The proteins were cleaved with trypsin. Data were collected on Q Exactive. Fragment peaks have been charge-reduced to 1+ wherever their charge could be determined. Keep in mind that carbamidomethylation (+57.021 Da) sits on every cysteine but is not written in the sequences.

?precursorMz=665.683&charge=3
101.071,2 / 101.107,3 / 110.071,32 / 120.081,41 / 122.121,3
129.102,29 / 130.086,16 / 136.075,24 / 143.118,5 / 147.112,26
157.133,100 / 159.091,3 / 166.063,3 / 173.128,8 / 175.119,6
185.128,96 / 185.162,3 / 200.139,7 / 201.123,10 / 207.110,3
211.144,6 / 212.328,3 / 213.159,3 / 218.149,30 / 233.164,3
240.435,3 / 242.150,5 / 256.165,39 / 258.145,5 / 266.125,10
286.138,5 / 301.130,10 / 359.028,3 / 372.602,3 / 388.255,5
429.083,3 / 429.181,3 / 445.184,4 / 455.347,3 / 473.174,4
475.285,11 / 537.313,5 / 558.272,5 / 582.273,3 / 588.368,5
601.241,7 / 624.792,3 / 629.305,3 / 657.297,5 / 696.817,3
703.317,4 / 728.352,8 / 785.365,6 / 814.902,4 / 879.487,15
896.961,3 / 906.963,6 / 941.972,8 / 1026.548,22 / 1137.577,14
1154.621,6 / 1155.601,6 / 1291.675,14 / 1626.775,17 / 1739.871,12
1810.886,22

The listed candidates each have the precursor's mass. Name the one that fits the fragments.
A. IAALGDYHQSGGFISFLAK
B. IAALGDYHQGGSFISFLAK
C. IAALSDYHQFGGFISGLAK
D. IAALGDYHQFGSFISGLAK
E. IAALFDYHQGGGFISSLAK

IAALGDYHQFGSFISGLAK, labeled D. Count the b and y ions that match: 10 for A, 10 for B, 10 for C, 14 for D and 8 for E.

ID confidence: secure, 99%
Explained peaks: immonium Q 101.071, immonium K 101.107, immonium H 110.071, immonium F 120.081, y_1-H2O 129.102, y_1-NH3 130.086, immonium Y 136.075, y_1 147.112, a_2 157.133, b_2 185.128, y_2-H2O 200.139, y_2-NH3 201.123, y_2 218.149, internal ALG 242.150, b_3 256.165, internal ISG 258.145, internal HQ 266.125, internal LGD 286.138, internal YH 301.130, y_4 388.255, internal GDYH 473.174, y_5 475.285, y_6 588.368, y_9 879.487, y_17-H2O²⁺ 896.961, y_10 1026.548, y_11-NH3 1137.577, y_11 1154.621, y_12 1291.675, y_15 1626.775, y_16 1739.871, y_17 1810.886